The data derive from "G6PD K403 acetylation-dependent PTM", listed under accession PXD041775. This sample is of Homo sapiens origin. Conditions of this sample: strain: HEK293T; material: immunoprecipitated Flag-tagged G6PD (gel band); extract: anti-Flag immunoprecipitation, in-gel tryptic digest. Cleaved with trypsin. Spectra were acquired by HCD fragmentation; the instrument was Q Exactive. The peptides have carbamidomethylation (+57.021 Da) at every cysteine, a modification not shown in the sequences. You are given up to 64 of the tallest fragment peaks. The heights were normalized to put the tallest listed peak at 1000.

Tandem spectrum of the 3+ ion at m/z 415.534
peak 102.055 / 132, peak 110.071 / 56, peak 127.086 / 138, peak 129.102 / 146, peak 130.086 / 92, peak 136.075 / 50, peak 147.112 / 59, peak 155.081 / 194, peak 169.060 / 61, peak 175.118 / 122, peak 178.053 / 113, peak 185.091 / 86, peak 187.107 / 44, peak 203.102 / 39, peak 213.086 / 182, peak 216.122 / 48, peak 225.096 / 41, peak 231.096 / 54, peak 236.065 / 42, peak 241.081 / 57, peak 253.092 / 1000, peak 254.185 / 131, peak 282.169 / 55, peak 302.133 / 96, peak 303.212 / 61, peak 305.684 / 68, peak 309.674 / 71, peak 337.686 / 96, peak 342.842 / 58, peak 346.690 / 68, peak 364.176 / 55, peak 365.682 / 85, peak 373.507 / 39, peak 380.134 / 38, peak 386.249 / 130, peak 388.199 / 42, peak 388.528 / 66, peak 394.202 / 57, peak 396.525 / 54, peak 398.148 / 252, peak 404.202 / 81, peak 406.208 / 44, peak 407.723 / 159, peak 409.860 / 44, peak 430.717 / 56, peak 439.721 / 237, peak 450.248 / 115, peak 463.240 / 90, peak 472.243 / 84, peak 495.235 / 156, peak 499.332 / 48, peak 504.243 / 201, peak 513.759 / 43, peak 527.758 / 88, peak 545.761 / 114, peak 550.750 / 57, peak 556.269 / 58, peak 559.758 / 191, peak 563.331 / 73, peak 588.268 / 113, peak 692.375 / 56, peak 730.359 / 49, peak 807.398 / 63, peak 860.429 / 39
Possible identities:
- GPT[Dehydrated]EADELM[Oxidation]KR: tentative, 55%
- GPTE[Dehydrated]ADELM[Oxidation]KR: speculative, 30%
Protein: Glucose-6-phosphate 1-dehydrogenase (G6PD, P11413); Position in protein: 488-498; Organism: Homo sapiens
Peaks accounted for for the first candidate:
ion	m/z
Imm-E	102.055
a2	127.086
b2	155.081
y1	175.118
y4 2+	282.169
y2	303.212
y5-H2O 2+	337.686
y5 2+	346.690
y9 3+	364.176
y3-CH4SO	386.249
parent-CH4SO 3+	394.202
y10 3+	396.525
y6 2+	404.202
y7-CH4SO 2+	407.723
parent-NH3 3+	409.860
y7-H2O 2+	430.717
y7 2+	439.721
y3	450.248
y8-CH4SO 2+	472.243
y8-H2O 2+	495.235
y4-CH4SO	499.332
y8 2+	504.243
y9-CH4SO 2+	513.759
y9 2+	545.761
y4	563.331
y5	692.375
y6	807.398
y7-H2O	860.429